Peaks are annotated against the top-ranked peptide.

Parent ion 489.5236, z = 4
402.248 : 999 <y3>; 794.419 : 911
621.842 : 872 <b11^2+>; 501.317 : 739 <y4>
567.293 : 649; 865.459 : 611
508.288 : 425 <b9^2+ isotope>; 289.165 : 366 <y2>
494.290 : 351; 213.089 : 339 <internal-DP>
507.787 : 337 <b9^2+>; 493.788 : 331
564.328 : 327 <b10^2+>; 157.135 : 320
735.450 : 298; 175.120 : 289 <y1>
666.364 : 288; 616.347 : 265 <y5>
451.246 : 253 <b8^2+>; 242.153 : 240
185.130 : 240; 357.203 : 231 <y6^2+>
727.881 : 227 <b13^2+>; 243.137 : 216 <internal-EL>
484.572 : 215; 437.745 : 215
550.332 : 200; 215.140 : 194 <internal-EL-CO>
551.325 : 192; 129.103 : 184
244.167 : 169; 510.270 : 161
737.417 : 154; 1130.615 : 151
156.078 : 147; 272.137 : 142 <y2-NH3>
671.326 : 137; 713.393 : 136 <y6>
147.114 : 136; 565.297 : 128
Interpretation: SGTRKEELLLDPDVLNR
Reliability: 99%
Modifications: none | Chemical formula: C83H143N25O29 | Precursor error: +8.7 ppm | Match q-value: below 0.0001 | Protein: Transcription termination factor Rho (rho, A0A4V0YRD9) | Residues whose order the peaks leave open: S1-L8

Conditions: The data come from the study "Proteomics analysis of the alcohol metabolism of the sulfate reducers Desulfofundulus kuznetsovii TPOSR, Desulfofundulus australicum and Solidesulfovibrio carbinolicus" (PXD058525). Sample conditions: material: cells; genotype: wild type; treatment: electron donor: ethanol; dose: 20 mM; medium: sulfate basal medium with cobalt and vitamin B12; time: mid-exponential phase. The enzyme used for digestion was trypsin. Spectra were recorded on Orbitrap Exploris 480 using HCD fragmentation.